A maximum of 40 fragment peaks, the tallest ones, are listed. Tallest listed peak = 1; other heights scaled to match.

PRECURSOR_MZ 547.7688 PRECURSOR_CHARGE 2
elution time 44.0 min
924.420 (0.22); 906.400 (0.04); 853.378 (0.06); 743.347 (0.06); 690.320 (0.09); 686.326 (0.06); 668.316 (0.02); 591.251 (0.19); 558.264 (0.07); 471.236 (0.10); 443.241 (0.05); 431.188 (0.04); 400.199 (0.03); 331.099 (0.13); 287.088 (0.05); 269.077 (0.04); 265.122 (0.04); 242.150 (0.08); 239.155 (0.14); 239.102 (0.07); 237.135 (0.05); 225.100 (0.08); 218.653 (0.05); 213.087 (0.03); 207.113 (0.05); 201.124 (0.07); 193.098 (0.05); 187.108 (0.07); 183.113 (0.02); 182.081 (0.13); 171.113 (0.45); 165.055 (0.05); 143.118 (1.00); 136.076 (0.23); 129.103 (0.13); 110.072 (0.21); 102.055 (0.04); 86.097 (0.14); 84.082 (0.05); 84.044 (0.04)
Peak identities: y1 182.081 | y2 239.102 | y5 591.251 | y6 690.320 | y7 853.378 | y8 924.420 | b2 171.113 | b3 242.150 | y8-H2O 906.400 | a2 143.118 | HS internal 225.100 | VH internal 237.135 | YVH internal 400.199 | AYVH internal 471.236 | immonium Q-NH3 84.044 | immonium H 110.072 | immonium Y 136.076
Candidates, best first:
  AVAYVHSQGY: 99%
Formula: C50H71N13O15
Calculated monoisotopic mass: 1093.5193 Da
Mass error: +3.5 ppm
Explained intensity: 68%
Bond coverage: 6 of 9
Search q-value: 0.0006
Protein: Maternal embryonic leucine zipper kinase (MELK, Q14680)
Protein positions: 119-128

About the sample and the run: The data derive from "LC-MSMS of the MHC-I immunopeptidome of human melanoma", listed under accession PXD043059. Taxonomy: Homo sapiens. Conditions of this sample: extract: MHC class I immunoprecipitated peptides. There was no protease digestion in this experiment. Data acquired on orbitrap.